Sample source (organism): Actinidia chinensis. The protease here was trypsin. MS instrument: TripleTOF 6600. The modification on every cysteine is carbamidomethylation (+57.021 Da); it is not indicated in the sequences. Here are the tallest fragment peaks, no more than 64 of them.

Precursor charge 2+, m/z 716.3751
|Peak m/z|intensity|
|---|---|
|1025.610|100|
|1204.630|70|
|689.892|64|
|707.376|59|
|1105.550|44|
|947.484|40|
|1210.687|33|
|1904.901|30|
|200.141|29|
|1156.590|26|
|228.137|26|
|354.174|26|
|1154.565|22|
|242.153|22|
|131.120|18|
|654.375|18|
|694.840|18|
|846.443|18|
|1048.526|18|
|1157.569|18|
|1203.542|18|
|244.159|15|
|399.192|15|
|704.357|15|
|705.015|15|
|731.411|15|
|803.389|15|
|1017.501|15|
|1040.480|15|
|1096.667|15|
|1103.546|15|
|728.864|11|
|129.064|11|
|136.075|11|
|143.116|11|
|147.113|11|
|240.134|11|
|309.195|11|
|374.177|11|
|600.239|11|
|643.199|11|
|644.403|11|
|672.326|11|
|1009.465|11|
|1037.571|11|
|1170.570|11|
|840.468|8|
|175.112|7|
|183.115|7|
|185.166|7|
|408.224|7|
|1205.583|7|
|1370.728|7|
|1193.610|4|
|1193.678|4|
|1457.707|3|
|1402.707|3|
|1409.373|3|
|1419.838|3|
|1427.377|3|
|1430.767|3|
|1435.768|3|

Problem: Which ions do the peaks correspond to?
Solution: 147.113 = y(1)+; 731.411 = y(7)+; 846.443 = y(8)+; 947.484 = y(9)+; 1048.526 = y(10)+; 1105.550 = y(11)+; 1204.630 = y(12)+; 228.137 = b(2)+; 309.195 = b(3)-H2O+; 1170.570 = b(12)-H2O+; 200.141 = a(2)+; 707.376 = parent-H2O++

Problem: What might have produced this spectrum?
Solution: QVVGTTDSVMGLPK (confident)

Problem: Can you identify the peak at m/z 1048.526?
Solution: m/z 1048.526 is due to y(10)+, that is, the last 10 residues (TTDSVMGLPK), charge 1+.

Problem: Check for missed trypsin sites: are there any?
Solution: It has none.